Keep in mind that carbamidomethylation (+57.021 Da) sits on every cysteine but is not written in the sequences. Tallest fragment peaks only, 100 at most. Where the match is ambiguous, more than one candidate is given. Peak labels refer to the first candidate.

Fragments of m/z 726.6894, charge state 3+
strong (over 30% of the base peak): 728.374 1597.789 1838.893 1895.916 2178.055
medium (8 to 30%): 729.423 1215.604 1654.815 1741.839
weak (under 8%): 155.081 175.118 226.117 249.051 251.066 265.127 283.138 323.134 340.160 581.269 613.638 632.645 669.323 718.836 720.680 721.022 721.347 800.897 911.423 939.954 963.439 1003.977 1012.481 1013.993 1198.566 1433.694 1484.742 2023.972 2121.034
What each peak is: 155.081 (b2) | 175.118 (y1) | 226.117 (int. PQ) | 265.127 (b3-H2O) | 283.138 (b3) | 323.134 (b4-NH3) | 340.160 (b4) | 581.269 (b7) | 632.645 (y20^3+) | 720.680 (precursor-H2O^3+) | 939.954 (y20-NH3^2+) | 1003.977 (y21-NH3^2+) | 1012.481 (y21^2+) | 1215.604 (y12) | 1484.742 (y15) | 1597.789 (y16) | 1654.815 (y17) | 1741.839 (y18) | 1838.893 (y19) | 1895.916 (y20) | 2023.972 (y21) | 2121.034 (y22) | 2178.055 (precursor)
Best match: GPQGPSGP[Oxidation]P[Oxidation]GVP[Oxidation]GSP[Oxidation]GSSRP[Oxidation]GLR (confidence 0.40); something else (confidence 0.60)
Neutral mass: 2177.046 Da

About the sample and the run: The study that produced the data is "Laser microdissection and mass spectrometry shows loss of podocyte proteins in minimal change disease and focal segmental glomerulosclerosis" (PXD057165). Sampled organism(s): Homo sapiens. Sample details: material: kidney glomeruli (laser-microdissected, FFPE biopsy); clinical group: primary focal segmental glomerulosclerosis. Enzyme used for proteolysis: trypsin. Data were collected on Q Exactive.